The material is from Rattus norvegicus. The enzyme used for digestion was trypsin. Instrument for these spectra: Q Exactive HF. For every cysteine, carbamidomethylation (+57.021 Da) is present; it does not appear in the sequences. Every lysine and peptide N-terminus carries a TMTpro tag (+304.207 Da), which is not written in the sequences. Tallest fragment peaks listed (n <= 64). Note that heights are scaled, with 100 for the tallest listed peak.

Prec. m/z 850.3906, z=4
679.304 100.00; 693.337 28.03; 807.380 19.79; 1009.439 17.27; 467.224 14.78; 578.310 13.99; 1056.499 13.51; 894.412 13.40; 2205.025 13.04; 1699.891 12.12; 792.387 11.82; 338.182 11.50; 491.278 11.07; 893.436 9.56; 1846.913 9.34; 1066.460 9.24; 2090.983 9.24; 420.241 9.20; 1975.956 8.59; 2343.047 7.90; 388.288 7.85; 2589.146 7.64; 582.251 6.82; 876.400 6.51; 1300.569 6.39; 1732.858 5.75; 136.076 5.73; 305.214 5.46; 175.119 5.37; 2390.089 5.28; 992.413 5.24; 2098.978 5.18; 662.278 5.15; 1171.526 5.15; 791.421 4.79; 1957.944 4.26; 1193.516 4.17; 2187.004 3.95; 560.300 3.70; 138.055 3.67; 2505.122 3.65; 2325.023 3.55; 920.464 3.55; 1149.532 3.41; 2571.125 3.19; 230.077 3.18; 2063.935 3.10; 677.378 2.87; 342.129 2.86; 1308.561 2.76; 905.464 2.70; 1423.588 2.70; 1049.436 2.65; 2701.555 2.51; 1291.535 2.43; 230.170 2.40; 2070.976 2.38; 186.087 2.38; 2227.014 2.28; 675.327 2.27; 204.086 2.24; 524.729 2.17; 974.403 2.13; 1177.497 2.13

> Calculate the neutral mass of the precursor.
3397.533 Da [(m/z − 1.00728) × 4].

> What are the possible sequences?
DASDNSDGQNDENKEDYTIPDEYR
Certainty: confident, 99%

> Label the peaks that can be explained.
- 136.076: immonium Y
- 175.119: y1
- 186.087: int(GQ)
- 230.077: int(DN)
- 305.214: tag ion
- 338.182: y2
- 342.129: int(PDE)
- 420.241: b1
- 467.224: y3
- 491.278: b2
- 560.300: b3-18
- 578.310: b3
- 582.251: y4
- 662.278: y5-17
- 675.327: b4-18
- 677.378: int(KED)
- 679.304: y5
- 693.337: b4
- 791.421: int(DENK)
- 792.387: y6
- 807.380: b5
- 876.400: b6-18
- 893.436: y7
- 894.412: b6
- 992.413: b7-17
- 1009.439: b7
- 1049.436: b8-17
- 1056.499: y8
- 1066.460: b8
- 1171.526: y9
- 1177.497: b9-17
- 1291.535: b10-17
- 1300.569: y10
- 1308.561: b10
- 1423.588: b11
- 1732.858: y11
- 1846.913: y12
- 1957.944: y13-18
- 1975.956: y13
- 2070.976: a14
- 2090.983: y14
- 2098.978: b14
- 2187.004: y15-18
- 2205.025: y15
- 2325.023: b16-18
- 2343.047: b16
- 2390.089: y17
- 2505.122: y18
- 2589.146: b18-18